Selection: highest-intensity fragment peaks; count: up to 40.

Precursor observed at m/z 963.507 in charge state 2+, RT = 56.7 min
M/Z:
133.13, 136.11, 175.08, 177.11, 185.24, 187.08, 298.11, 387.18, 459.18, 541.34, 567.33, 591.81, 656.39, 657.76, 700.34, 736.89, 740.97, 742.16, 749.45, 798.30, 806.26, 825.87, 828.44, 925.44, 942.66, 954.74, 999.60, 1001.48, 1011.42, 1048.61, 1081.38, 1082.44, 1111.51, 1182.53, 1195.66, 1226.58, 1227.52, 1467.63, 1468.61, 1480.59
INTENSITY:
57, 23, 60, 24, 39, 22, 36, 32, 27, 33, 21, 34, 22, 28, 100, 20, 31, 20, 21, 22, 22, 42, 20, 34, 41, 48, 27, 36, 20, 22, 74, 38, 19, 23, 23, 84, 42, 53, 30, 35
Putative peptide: LALMPQRDWDVNAAAVR (probable)
Modified residues: none
Elemental formula: C84H136N26O24S
Residues whose order the peaks leave open: L1-A2, P5-D8, V11-V16
Assignments: 700.34 y7 | 1226.58 b10 | 175.08 y1 | 954.74 parent-H2O²⁺ | 1227.52 b10+i | 185.24 b2 | 1001.48 y9 | 298.11 b3 | 925.44 b8 | 798.30 y8-NH3 | 749.45 y13²⁺ | 1111.51 b9

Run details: The digestion used trypsin. MS/MS on Orbitrap Fusion, fragmentation by HCD. Expect fragment mass errors of up to 0.5 m/z.